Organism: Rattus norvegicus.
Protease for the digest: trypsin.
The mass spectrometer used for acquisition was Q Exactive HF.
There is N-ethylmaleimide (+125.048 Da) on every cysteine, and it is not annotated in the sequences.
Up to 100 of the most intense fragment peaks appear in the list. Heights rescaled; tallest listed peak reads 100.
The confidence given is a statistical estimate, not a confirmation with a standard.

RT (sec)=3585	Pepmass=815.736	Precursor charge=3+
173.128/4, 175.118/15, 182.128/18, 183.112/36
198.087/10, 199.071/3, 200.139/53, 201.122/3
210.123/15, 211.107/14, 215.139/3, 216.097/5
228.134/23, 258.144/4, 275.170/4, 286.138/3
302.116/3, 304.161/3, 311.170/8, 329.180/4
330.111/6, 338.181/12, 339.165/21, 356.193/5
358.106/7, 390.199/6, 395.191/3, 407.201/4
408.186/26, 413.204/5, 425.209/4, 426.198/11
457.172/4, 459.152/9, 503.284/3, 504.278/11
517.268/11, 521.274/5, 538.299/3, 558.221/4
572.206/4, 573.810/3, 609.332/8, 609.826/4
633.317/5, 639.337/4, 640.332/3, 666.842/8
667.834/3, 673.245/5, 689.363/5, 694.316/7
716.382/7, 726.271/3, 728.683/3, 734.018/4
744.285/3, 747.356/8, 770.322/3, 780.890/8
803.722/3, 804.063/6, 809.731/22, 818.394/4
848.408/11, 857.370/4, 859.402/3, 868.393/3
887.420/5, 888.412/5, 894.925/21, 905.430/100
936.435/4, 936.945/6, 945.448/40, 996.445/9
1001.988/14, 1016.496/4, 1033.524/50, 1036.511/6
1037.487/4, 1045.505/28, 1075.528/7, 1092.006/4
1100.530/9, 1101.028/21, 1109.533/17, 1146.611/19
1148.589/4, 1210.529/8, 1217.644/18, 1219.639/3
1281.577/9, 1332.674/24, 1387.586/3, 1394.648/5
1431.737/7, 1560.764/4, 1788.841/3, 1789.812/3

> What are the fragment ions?
175.12 y1 +R | 304.16 y2 +E | 504.28 y4 +SL | 633.32 y5 +E | 747.36 y6 +N | 848.41 y7 +T | 905.43 y8 +G | 1033.52 y9 +K | 517.27 y9^2 | 1146.61 y10 +L | 573.81 y10^2 | 1217.64 y11 +A | 609.33 y11^2 | 1332.67 y12 +D | 666.84 y12^2 | 1431.74 y13 +V | 716.38 y13^2 | 1560.76 y14 +E | 780.89 y14^2 | 1788.84 y15 +C | 894.93 y15^2 | 945.45 y16^2 +T | 1001.99 y17^2 +L | 1045.51 y18^2 +S | 1109.53 y19^2 +Q | 228.13 b2 +QV | 356.19 b3 +Q | 887.42 y8-H2O | 888.41 y8-NH3 | 1016.50 y9-NH3 | 936.44 y16-H2O^2 | 936.95 y16-NH3^2 | 1036.51 y18-H2O^2 | 1100.53 y19-H2O^2 | 1101.03 y19-NH3^2 | 210.12 b2-H2O | 211.11 b2-NH3 | 338.18 b3-H2O | 339.17 b3-NH3 | 425.21 b4-H2O | 426.20 b4-NH3 | 538.30 b5-H2O | 639.34 b6-H2O | 640.33 b6-NH3 | 868.39 b7-NH3 | 996.45 b8-H2O | 1210.53 b10-H2O | 1281.58 b11-H2O | 1394.65 b12-H2O | 200.14 a2 | 809.73 p-H2O^3 | 173.13 int(SL-CO) | 183.11 int(SL-H2O) | 198.09 int(QS-H2O) | 201.12 int(SL) | 215.14 int(LT) | 216.10 int(QS) | 286.14 int(VDA) | 302.12 int(TC-CO) | 311.17 int(QSL-H2O) | 329.18 int(QSL) | 330.11 int(TC) | 358.11 int(CE) | 457.17 int(CEV) | 459.15 int(TCE) | 558.22 int(TCEV)

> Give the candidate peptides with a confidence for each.
- QVQSLTCEVDALKGTNESLER 0.99

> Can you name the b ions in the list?
b2 and b3.

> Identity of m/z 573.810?
The annotation at m/z 573.810 is y10^2, which stands for the last 10 residues (LKGTNESLER), charge 2+.

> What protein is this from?
Vimentin (Vim, P31000), residues 322 to 342.

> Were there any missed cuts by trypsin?
Missed cleavages: 1; C-terminal to K13.